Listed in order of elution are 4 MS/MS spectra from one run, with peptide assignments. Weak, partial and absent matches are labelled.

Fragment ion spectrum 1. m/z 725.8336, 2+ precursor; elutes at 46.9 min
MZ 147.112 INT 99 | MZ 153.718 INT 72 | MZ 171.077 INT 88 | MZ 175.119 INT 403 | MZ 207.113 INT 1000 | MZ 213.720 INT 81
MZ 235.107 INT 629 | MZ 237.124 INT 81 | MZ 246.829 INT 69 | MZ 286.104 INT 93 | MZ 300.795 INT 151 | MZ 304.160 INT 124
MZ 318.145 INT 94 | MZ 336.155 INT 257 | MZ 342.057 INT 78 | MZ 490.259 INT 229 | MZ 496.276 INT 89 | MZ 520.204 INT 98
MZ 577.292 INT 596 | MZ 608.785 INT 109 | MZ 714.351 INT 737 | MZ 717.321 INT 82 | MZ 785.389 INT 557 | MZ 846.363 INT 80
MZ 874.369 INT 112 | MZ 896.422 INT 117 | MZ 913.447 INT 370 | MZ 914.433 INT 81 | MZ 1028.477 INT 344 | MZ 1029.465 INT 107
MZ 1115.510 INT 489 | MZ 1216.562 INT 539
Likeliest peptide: AYTSDQAHSSVER, 0.99
Calculated mass: 1449.6484 Da | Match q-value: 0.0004 | Neutral mass: 1449.653 Da
Fragment assignments:
MZ 147.112 INT 99 = ? | MZ 153.718 INT 72 = ? | MZ 171.077 INT 88 = ? | MZ 175.119 INT 403 = y1 | MZ 207.113 INT 1000 = a2 | MZ 213.720 INT 81 = ?
MZ 235.107 INT 629 = b2 | MZ 237.124 INT 81 = ? | MZ 246.829 INT 69 = ? | MZ 286.104 INT 93 = ? | MZ 300.795 INT 151 = ? | MZ 304.160 INT 124 = y2
MZ 318.145 INT 94 = b3-H2O | MZ 336.155 INT 257 = b3 | MZ 342.057 INT 78 = ? | MZ 490.259 INT 229 = y4 | MZ 496.276 INT 89 = ? | MZ 520.204 INT 98 = b5-H2O
MZ 577.292 INT 596 = y5 | MZ 608.785 INT 109 = y11(2+) | MZ 714.351 INT 737 = y6 | MZ 717.321 INT 82 = p-NH3(2+) | MZ 785.389 INT 557 = y7 | MZ 846.363 INT 80 = ?
MZ 874.369 INT 112 = b8 | MZ 896.422 INT 117 = y8-NH3 | MZ 913.447 INT 370 = y8 | MZ 914.433 INT 81 = ? | MZ 1028.477 INT 344 = y9 | MZ 1029.465 INT 107 = ?
MZ 1115.510 INT 489 = y10 | MZ 1216.562 INT 539 = y11

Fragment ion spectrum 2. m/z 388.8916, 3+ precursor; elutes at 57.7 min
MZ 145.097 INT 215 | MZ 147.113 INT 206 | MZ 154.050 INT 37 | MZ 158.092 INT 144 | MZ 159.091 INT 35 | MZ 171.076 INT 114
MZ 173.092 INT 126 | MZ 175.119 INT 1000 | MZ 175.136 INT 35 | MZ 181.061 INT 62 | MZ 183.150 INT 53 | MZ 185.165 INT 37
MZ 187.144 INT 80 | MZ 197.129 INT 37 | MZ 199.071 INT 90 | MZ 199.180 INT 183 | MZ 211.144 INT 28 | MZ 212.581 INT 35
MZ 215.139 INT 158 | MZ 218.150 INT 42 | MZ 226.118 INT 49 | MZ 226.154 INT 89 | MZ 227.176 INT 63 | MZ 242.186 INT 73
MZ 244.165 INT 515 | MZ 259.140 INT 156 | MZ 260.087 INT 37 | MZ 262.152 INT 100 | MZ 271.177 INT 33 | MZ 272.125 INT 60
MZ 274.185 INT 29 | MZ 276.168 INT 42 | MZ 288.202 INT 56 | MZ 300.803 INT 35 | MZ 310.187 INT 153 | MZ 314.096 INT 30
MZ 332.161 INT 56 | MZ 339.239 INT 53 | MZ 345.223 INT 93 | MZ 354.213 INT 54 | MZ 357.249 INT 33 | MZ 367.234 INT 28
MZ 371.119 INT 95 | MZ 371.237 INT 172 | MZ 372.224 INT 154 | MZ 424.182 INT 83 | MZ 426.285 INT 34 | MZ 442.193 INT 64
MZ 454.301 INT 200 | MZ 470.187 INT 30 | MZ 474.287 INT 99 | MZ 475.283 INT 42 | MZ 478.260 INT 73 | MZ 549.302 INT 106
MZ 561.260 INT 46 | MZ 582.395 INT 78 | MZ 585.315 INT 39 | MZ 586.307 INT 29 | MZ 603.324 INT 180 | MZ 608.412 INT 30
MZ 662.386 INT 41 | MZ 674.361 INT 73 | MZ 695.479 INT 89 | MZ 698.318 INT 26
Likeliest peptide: [-18.0106]-ESDGVLKPLPK, 0.75; alternatively something else, 0.25
Neutral mass: 1163.653 Da
Fragment assignments:
MZ 145.097 INT 215 = ? | MZ 147.113 INT 206 = y1 | MZ 154.050 INT 37 = ? | MZ 158.092 INT 144 = ? | MZ 159.091 INT 35 = ? | MZ 171.076 INT 114 = a2
MZ 173.092 INT 126 = ? | MZ 175.119 INT 1000 = ? | MZ 175.136 INT 35 = ? | MZ 181.061 INT 62 = b2-H2O | MZ 183.150 INT 53 = ? | MZ 185.165 INT 37 = ?
MZ 187.144 INT 80 = ? | MZ 197.129 INT 37 = ? | MZ 199.071 INT 90 = b2 | MZ 199.180 INT 183 = ? | MZ 211.144 INT 28 = ? | MZ 212.581 INT 35 = ?
MZ 215.139 INT 158 = ? | MZ 218.150 INT 42 = ? | MZ 226.118 INT 49 = ? | MZ 226.154 INT 89 = y2-H2O | MZ 227.176 INT 63 = ? | MZ 242.186 INT 73 = ?
MZ 244.165 INT 515 = y2 | MZ 259.140 INT 156 = ? | MZ 260.087 INT 37 = int(SDG) | MZ 262.152 INT 100 = ? | MZ 271.177 INT 33 = ? | MZ 272.125 INT 60 = int(DGV)
MZ 274.185 INT 29 = ? | MZ 276.168 INT 42 = ? | MZ 288.202 INT 56 = ? | MZ 300.803 INT 35 = ? | MZ 310.187 INT 153 = ? | MZ 314.096 INT 30 = b3
MZ 332.161 INT 56 = ? | MZ 339.239 INT 53 = y3-H2O | MZ 345.223 INT 93 = ? | MZ 354.213 INT 54 = ? | MZ 357.249 INT 33 = y3 | MZ 367.234 INT 28 = ?
MZ 371.119 INT 95 = b4 | MZ 371.237 INT 172 = ? | MZ 372.224 INT 154 = ? | MZ 424.182 INT 83 = ? | MZ 426.285 INT 34 = y8(2+) | MZ 442.193 INT 64 = a5
MZ 454.301 INT 200 = y4 | MZ 470.187 INT 30 = b5 | MZ 474.287 INT 99 = ? | MZ 475.283 INT 42 = y9-NH3(2+) | MZ 478.260 INT 73 = ? | MZ 549.302 INT 106 = ?
MZ 561.260 INT 46 = ? | MZ 582.395 INT 78 = y5 | MZ 585.315 INT 39 = ? | MZ 586.307 INT 29 = ? | MZ 603.324 INT 180 = ? | MZ 608.412 INT 30 = ?
MZ 662.386 INT 41 = ? | MZ 674.361 INT 73 = ? | MZ 695.479 INT 89 = y6 | MZ 698.318 INT 26 = ?

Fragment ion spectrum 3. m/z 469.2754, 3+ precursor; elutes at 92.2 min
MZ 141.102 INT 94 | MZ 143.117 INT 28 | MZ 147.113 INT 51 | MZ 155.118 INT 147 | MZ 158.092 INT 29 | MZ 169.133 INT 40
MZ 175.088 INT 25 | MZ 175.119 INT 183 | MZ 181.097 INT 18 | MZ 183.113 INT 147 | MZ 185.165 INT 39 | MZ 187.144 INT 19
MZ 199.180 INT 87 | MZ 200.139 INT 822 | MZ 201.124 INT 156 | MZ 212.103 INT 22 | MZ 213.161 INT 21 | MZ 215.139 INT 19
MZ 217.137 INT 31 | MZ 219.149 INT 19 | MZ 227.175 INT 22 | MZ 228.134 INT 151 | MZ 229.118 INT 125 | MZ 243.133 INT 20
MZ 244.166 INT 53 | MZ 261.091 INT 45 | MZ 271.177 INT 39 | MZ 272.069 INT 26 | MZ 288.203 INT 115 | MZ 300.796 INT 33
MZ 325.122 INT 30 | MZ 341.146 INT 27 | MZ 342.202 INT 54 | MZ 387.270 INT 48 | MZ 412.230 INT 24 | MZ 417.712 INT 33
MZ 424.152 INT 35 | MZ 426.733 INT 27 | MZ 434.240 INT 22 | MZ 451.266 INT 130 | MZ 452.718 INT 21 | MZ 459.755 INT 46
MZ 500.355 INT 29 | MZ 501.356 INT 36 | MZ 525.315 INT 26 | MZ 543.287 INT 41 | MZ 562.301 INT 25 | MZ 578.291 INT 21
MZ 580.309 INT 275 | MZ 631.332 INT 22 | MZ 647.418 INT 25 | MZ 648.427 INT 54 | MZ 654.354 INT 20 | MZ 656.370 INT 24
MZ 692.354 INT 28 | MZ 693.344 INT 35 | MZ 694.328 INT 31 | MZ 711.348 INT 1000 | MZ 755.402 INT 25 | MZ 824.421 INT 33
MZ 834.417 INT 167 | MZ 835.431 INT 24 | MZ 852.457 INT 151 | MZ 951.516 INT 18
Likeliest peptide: ILDIVPTEIHQK, 0.90
Calculated mass: 1404.7977 Da | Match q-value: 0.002 | Neutral mass: 1404.804 Da
Fragment assignments:
MZ 141.102 INT 94 = ? | MZ 143.117 INT 28 = ? | MZ 147.113 INT 51 = y1 | MZ 155.118 INT 147 = ? | MZ 158.092 INT 29 = ? | MZ 169.133 INT 40 = ?
MZ 175.088 INT 25 = ? | MZ 175.119 INT 183 = ? | MZ 181.097 INT 18 = ? | MZ 183.113 INT 147 = ? | MZ 185.165 INT 39 = ? | MZ 187.144 INT 19 = ?
MZ 199.180 INT 87 = a2 | MZ 200.139 INT 822 = ? | MZ 201.124 INT 156 = ? | MZ 212.103 INT 22 = ? | MZ 213.161 INT 21 = ? | MZ 215.139 INT 19 = ?
MZ 217.137 INT 31 = ? | MZ 219.149 INT 19 = ? | MZ 227.175 INT 22 = b2 | MZ 228.134 INT 151 = ? | MZ 229.118 INT 125 = ? | MZ 243.133 INT 20 = ?
MZ 244.166 INT 53 = ? | MZ 261.091 INT 45 = ? | MZ 271.177 INT 39 = ? | MZ 272.069 INT 26 = ? | MZ 288.203 INT 115 = ? | MZ 300.796 INT 33 = ?
MZ 325.122 INT 30 = ? | MZ 341.146 INT 27 = ? | MZ 342.202 INT 54 = b3 | MZ 387.270 INT 48 = ? | MZ 412.230 INT 24 = y3 | MZ 417.712 INT 33 = ?
MZ 424.152 INT 35 = ? | MZ 426.733 INT 27 = y7(2+) | MZ 434.240 INT 22 = ? | MZ 451.266 INT 130 = ? | MZ 452.718 INT 21 = ? | MZ 459.755 INT 46 = ?
MZ 500.355 INT 29 = ? | MZ 501.356 INT 36 = ? | MZ 525.315 INT 26 = y4 | MZ 543.287 INT 41 = ? | MZ 562.301 INT 25 = ? | MZ 578.291 INT 21 = ?
MZ 580.309 INT 275 = ? | MZ 631.332 INT 22 = ? | MZ 647.418 INT 25 = ? | MZ 648.427 INT 54 = ? | MZ 654.354 INT 20 = y5 | MZ 656.370 INT 24 = ?
MZ 692.354 INT 28 = ? | MZ 693.344 INT 35 = ? | MZ 694.328 INT 31 = ? | MZ 711.348 INT 1000 = ? | MZ 755.402 INT 25 = y6 | MZ 824.421 INT 33 = ?
MZ 834.417 INT 167 = ? | MZ 835.431 INT 24 = y7-NH3 | MZ 852.457 INT 151 = y7 | MZ 951.516 INT 18 = ?

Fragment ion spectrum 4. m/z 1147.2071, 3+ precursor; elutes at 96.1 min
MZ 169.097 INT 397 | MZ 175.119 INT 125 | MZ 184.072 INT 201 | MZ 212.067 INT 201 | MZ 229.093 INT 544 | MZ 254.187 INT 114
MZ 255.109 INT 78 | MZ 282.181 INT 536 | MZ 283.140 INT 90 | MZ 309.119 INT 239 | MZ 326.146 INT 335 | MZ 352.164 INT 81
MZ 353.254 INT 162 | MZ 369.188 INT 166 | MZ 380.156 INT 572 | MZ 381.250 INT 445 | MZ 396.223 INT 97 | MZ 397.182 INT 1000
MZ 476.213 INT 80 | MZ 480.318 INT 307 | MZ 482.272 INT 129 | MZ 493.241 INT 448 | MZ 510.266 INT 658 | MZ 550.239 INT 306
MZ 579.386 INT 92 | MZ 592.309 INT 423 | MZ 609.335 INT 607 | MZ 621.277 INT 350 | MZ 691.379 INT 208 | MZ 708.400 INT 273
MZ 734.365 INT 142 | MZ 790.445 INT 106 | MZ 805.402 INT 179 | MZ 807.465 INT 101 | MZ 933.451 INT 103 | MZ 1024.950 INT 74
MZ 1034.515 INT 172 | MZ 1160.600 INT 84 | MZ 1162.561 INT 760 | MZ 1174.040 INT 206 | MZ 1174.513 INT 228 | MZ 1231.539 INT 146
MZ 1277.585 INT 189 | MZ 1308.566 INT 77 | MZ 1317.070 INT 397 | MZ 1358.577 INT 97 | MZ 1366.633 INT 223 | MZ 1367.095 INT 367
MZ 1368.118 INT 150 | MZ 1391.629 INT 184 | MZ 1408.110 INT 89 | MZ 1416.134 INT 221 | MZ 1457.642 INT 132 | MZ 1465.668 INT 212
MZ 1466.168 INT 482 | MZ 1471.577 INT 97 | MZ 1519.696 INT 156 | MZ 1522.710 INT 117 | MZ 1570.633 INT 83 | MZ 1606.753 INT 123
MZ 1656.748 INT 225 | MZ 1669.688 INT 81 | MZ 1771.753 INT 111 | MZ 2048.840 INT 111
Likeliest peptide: NNPAIVVVGNN[+0.9840]GQINYDHQNDGATQALASC[+57.0215]QR, 0.75; alternatively NNPAIVVVGNNGQ[+0.9840]INYDHQNDGATQALASC[+57.0215]QR, 0.10; alternatively NNPAIVVVGNNGQIN[+0.9840]YDHQNDGATQALASC[+57.0215]QR, 0.10
Neutral mass: 3438.599 Da
Fragment assignments, assuming the first:
MZ 169.097 INT 397 = int(PA) | MZ 175.119 INT 125 = y1 | MZ 184.072 INT 201 = ? | MZ 212.067 INT 201 = b2-NH3 | MZ 229.093 INT 544 = b2 | MZ 254.187 INT 114 = ?
MZ 255.109 INT 78 = ? | MZ 282.181 INT 536 = int(PAI) | MZ 283.140 INT 90 = int(NPA) | MZ 309.119 INT 239 = b3-NH3 | MZ 326.146 INT 335 = b3 | MZ 352.164 INT 81 = ?
MZ 353.254 INT 162 = ? | MZ 369.188 INT 166 = a4 | MZ 380.156 INT 572 = b4-NH3 | MZ 381.250 INT 445 = int(PAIV) | MZ 396.223 INT 97 = int(NPAI) | MZ 397.182 INT 1000 = b4
MZ 476.213 INT 80 = ? | MZ 480.318 INT 307 = int(PAIVV) | MZ 482.272 INT 129 = a5 | MZ 493.241 INT 448 = b5-NH3 | MZ 510.266 INT 658 = b5 | MZ 550.239 INT 306 = y4
MZ 579.386 INT 92 = int(PAIVVV) | MZ 592.309 INT 423 = b6-NH3 | MZ 609.335 INT 607 = b6 | MZ 621.277 INT 350 = y5 | MZ 691.379 INT 208 = b7-NH3 | MZ 708.400 INT 273 = b7
MZ 734.365 INT 142 = y6 | MZ 790.445 INT 106 = b8-NH3 | MZ 805.402 INT 179 = y7 | MZ 807.465 INT 101 = b8 | MZ 933.451 INT 103 = y8 | MZ 1024.950 INT 74 = y18(2+)
MZ 1034.515 INT 172 = y9 | MZ 1160.600 INT 84 = ? | MZ 1162.561 INT 760 = y11 | MZ 1174.040 INT 206 = y21(2+) | MZ 1174.513 INT 228 = ? | MZ 1231.539 INT 146 = y22(2+)
MZ 1277.585 INT 189 = y12 | MZ 1308.566 INT 77 = y24-NH3(2+) | MZ 1317.070 INT 397 = y24(2+) | MZ 1358.577 INT 97 = ? | MZ 1366.633 INT 223 = ? | MZ 1367.095 INT 367 = ?
MZ 1368.118 INT 150 = ? | MZ 1391.629 INT 184 = y13 | MZ 1408.110 INT 89 = ? | MZ 1416.134 INT 221 = y26(2+) | MZ 1457.642 INT 132 = ? | MZ 1465.668 INT 212 = y27(2+)
MZ 1466.168 INT 482 = y27(2+)+i | MZ 1471.577 INT 97 = ? | MZ 1519.696 INT 156 = y14 | MZ 1522.710 INT 117 = ? | MZ 1570.633 INT 83 = ? | MZ 1606.753 INT 123 = ?
MZ 1656.748 INT 225 = y15 | MZ 1669.688 INT 81 = ? | MZ 1771.753 INT 111 = y16 | MZ 2048.840 INT 111 = ?

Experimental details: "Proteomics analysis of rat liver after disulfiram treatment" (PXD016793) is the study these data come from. Sampled organism(s): Rattus norvegicus. Experimental condition: strain: Sprague-Dawley; material: liver; treatment: none (standard diet alone); dose: 0 mg/kg body weight; medium: standard diet; time: 12 weeks. Proteins were cut into peptides with trypsin. Mass spectrometer: Q Exactive. Fragmentation method: HCD.